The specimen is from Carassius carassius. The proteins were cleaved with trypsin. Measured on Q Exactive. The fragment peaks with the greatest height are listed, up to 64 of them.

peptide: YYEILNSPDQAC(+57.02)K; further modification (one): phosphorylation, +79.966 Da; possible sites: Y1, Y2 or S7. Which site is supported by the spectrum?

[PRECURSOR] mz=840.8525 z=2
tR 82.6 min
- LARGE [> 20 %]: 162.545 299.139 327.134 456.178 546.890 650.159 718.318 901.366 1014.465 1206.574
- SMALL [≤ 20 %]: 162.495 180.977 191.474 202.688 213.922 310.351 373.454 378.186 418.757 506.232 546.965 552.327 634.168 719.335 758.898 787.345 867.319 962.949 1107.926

With the modification on S7 there is a fit to b_2 at 327.134 and b_3 at 456.178; with it on Y2 there is not. Take b_2 at 327.134 and b_3 at 456.178: this evidence fits S7 and not Y1. The modification is placed on S7, which gives YYEILNS(+79.97)PDQAC(+57.02)K.

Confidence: firm, 99%
Fragment matches:
ion	m/z
a_2	299.14
b_2	327.13
y_3	378.19
b_3	456.18
y_4	506.23
y_6	718.32
y_7-H3PO4	787.35
y_7-H2O	867.32
y_8-H3PO4	901.37
y_9-H3PO4	1014.47